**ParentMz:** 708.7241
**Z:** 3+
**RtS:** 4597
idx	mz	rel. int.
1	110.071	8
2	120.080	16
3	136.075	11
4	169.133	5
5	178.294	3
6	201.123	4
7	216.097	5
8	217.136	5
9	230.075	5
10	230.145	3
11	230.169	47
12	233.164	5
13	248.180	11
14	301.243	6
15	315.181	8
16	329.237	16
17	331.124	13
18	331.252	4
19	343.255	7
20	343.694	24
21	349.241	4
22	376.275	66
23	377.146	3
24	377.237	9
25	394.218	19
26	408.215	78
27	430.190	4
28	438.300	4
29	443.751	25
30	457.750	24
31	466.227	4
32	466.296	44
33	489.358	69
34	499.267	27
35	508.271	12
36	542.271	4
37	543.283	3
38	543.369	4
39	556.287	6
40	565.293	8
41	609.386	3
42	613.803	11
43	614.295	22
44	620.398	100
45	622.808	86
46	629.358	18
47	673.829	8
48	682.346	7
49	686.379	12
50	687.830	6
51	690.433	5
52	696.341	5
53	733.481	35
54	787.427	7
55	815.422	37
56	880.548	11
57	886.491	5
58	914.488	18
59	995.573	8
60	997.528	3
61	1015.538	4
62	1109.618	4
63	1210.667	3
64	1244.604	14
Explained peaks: 376.275 -> y1+ +K(+229.16) | 489.358 -> y2+ +L | 620.398 -> y3+ +M | 733.481 -> y4+ +I | 880.548 -> y5+ +F | 995.573 -> y6+ +D | 1109.618 -> y7+ +N | 1210.667 -> y8+ +T | 329.237 -> b1+ +(+229.16)-V | 466.296 -> b2+ +H | 629.358 -> b3+ +Y | 315.181 -> b3++ | 686.379 -> b4+ +G | 343.694 -> b4++ | 815.422 -> b5+ +E | 408.215 -> b5++ | 914.488 -> b6+ +V | 457.750 -> b6++ | 1015.538 -> b7+ +T | 508.271 -> b7++ | 565.293 -> b8++ +N | 1244.604 -> b9+ +D | 622.808 -> b9++ | 696.341 -> b10++ +F | 997.528 -> b7-H2O+ | 499.267 -> b7-H2O++ | 556.287 -> b8-H2O++ | 613.803 -> b9-H2O++ | 614.295 -> b9-NH3++ | 687.830 -> b10-NH3++ | 301.243 -> a1+ | 438.300 -> a2+ | 787.427 -> a5+ | 886.491 -> a6+ | 201.123 -> int(VT) | 216.097 -> int(TN) | 230.075 -> int(ND) | 331.124 -> int(TND) | 377.146 -> int(NDF) | 430.190 -> int(VTND) | 110.071 -> H immonium | 120.080 -> F immonium | 136.075 -> Y immonium | 230.169 -> tag ion
Suggested sequence: (+229.16)-VHYGEVTNDFIMLK(+229.16) 99%
Mods: a TMT 6/10/11-plex tag on the N-terminus and a TMT 6/10/11-plex tag on K14
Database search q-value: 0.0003
Residues whose order the peaks leave open: none

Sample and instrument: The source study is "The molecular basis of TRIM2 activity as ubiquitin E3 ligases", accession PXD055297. The study covers Homo sapiens and Mus musculus. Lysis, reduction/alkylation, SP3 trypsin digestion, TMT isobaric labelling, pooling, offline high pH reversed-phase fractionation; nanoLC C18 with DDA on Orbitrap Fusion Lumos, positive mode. Sample conditions: method: TMT isobaric labelling, high pH reversed-phase fractionation, nanoLC-MS/MS DDA; fraction: fraction 3. Digested with trypsin. These are HCD spectra.